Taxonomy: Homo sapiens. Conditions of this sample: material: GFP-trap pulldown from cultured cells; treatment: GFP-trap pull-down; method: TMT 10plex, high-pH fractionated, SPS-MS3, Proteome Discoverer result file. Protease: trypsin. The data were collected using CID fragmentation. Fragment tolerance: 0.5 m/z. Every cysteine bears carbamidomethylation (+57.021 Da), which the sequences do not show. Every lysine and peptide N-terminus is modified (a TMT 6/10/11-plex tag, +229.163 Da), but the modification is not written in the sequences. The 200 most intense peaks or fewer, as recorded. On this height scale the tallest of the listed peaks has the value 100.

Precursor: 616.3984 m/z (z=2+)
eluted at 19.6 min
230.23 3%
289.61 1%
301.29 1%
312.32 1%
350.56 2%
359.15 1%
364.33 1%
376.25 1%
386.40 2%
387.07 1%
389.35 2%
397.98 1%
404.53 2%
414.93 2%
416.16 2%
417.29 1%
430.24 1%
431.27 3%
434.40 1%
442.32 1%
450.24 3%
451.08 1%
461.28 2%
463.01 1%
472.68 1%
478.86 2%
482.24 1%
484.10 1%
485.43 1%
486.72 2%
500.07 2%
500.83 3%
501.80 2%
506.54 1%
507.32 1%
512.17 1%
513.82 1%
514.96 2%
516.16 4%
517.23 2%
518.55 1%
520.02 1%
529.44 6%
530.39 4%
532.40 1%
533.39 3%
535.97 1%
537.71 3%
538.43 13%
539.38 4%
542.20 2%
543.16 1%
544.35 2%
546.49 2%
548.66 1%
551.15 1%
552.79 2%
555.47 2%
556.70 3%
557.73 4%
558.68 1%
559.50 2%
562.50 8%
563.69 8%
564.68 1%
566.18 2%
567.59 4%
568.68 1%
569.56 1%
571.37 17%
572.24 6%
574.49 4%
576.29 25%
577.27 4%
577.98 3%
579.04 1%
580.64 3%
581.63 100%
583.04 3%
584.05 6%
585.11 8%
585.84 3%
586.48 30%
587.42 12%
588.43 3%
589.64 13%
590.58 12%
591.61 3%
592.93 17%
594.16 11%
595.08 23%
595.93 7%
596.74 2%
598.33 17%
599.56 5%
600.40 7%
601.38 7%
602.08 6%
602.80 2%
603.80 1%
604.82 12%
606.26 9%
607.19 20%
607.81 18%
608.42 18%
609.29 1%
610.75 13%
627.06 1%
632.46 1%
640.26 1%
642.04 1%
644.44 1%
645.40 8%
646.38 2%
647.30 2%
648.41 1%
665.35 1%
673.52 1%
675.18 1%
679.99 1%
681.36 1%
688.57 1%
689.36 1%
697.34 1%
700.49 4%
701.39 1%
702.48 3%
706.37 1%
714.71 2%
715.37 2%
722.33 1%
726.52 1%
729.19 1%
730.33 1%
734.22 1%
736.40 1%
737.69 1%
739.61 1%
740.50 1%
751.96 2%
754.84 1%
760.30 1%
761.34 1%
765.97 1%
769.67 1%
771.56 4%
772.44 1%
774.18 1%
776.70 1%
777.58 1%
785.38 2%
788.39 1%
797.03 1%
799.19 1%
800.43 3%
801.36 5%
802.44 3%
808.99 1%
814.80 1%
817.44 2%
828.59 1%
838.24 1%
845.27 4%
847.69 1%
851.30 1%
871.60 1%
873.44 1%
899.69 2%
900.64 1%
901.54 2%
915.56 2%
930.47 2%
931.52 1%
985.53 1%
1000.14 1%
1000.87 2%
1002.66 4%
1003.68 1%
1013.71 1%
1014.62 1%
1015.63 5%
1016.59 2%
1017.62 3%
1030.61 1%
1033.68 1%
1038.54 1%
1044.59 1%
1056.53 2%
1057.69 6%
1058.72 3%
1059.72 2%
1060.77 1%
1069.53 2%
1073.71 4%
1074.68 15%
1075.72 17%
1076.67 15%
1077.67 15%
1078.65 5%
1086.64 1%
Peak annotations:
y7	645.40
b2 +KL	700.49
b3 +A	771.56
b5 +GA	899.69
b7 +TG	1057.69
a1	559.50
parent-H2O²⁺	607.19
y7 13C	646.38
b2 13C	701.39
b3 13C	772.44
b5 13C	900.64
b7 13C	1058.72
Candidate: KLAGATGR (probable, 90%)
Molecular formula: C48[13C]8H100N14[15N]2O14
Monoisotopic mass: 1230.7814 Da
Precursor mass error: +0.7 ppm
Intensity explained: 7%
Bond coverage: 5 of 7
From protein: Peroxisomal 2,4-dienoyl-CoA reductase [(3E)-enoyl-CoA-producing] (DECR2, Q9NUI1)
Protein positions: 71-78
Species: Homo sapiens
Observed mass: 1230.782 Da
Residues whose order the peaks leave open: G4-A5, T6-G7